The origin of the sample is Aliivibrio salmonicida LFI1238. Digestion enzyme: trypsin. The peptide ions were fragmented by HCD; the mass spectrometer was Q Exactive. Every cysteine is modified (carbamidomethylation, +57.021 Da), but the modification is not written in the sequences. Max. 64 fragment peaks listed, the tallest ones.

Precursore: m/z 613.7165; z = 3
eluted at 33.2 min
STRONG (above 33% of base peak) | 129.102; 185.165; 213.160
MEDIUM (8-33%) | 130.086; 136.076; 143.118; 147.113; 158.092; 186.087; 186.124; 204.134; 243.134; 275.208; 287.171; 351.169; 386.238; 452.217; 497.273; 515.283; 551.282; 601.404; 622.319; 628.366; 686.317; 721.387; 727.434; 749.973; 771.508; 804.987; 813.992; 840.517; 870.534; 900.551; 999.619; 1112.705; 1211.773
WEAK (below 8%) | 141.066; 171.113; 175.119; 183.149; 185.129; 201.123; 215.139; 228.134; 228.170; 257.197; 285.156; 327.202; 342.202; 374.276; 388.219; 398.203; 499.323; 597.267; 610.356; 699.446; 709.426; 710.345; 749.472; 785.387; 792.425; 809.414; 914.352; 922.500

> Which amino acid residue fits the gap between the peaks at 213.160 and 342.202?
A residue mass of 129.043, that of glutamate (E), matches the observed gap of 129.042.

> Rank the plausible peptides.
VLETGKVIVEGINLVKK (near certain)

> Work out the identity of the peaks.
y1-H2O 129.102, y1-NH3 130.086, internal-GI-CO 143.118, y1 147.113, internal-GI 171.113, a2 185.165, internal-GK 186.124, b2 213.160, internal-LE-CO 215.139, internal-IN 228.134, internal-KV 228.170, internal-LE 243.134, y2-H2O 257.197, y2 275.208, internal-GIN 285.156, internal-TGK 287.171, internal-NLV 327.202, b3 342.202, y3 374.276, internal-TGKV 386.238, y5 601.404, b6-H2O 610.356, b6 628.366, b7-H2O 709.426, b7 727.434, y14++ 749.472, y14++ iso1 749.973, y7 771.508, y15-H2O++ 804.987, y15++ 813.992, b8 840.517, y16++ 870.534, y8 900.551, y9 999.619, y10 1112.705, y11 1211.773
Looks chimeric with: NADYTGYEAAVAYTM[Oxidation]GK/3 at m/z 614.27, with b2 186.087, y2 204.134, y3 351.169, y4 452.217, y6 686.317, y7 785.387, b8 914.352